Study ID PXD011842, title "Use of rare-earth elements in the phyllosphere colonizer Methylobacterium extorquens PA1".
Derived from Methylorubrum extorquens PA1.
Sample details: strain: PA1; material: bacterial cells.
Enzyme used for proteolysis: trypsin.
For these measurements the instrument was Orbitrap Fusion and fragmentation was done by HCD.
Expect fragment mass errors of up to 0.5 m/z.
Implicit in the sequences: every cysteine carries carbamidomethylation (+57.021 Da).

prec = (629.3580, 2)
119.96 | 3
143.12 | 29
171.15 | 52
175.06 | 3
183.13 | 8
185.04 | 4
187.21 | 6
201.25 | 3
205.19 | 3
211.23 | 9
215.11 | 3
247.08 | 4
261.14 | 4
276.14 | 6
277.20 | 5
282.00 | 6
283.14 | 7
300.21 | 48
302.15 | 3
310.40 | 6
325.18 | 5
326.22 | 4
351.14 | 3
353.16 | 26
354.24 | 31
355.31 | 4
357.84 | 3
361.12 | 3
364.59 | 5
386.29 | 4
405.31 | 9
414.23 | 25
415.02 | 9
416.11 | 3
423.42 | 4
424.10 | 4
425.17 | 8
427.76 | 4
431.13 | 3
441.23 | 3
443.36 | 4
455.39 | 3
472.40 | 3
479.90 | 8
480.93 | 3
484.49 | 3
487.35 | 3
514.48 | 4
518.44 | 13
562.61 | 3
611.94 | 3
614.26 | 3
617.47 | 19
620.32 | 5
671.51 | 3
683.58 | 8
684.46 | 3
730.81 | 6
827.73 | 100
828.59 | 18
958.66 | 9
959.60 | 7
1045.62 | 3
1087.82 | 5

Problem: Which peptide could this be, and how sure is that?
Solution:
  GLEMPIVIMVR: 99%

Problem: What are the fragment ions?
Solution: a2 at 143.12, b2 at 171.15, y1 at 175.06, b3 at 300.21, y3 at 405.31, b4-NH3 or y7++ at 414.23, y8++ at 479.90, y4 at 518.44, y5 at 617.47, y7 at 827.73, y7 M+1 at 828.59, y8 at 958.66, y8 M+1 at 959.60, y9 at 1087.82

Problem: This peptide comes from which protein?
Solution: Ornithine decarboxylase (TK0001_5196, A0A2N9AWR7), residues 86 to 96; number of other genes with the same peptide: 1.

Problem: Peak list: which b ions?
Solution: b2 and b3.